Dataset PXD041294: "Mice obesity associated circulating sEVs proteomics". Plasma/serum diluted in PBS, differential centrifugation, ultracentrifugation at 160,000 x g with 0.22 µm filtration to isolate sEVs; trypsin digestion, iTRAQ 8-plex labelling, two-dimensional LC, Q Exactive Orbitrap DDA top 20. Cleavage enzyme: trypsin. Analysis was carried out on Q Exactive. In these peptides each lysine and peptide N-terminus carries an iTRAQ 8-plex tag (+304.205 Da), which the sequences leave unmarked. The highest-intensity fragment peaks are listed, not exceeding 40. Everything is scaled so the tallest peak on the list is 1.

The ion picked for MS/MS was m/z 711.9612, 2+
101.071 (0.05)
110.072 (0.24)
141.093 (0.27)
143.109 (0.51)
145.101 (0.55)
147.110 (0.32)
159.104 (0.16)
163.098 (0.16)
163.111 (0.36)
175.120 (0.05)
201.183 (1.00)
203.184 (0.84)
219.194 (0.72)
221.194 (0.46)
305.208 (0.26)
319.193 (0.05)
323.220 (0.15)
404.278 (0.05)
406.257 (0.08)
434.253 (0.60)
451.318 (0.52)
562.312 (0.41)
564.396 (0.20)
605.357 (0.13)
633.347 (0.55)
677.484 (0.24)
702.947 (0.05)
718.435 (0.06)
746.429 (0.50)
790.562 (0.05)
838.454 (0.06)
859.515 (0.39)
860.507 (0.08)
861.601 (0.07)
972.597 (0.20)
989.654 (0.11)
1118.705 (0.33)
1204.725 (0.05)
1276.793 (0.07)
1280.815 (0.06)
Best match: EQAILLK - secure, 98%
Mods: only the fixed ones; Formula: C51[13C]14H115N15[15N]2O17; Bond coverage: 6 of 6; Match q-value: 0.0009; Observed mass: 1421.908 Da; Stretches of unproven order: none
Explained peaks: Q immonium at 101.071, a1 at 406.257, b1 at 434.253, y1 at 451.318, b2 at 562.312, y2 at 564.396, a3 at 605.357, b3 at 633.347, y3 at 677.484, p-H2O^2+ at 702.947, a4 at 718.435, b4 at 746.429, y4 at 790.562, b5 at 859.515, y5 at 861.601, b6 at 972.597, y6 at 989.654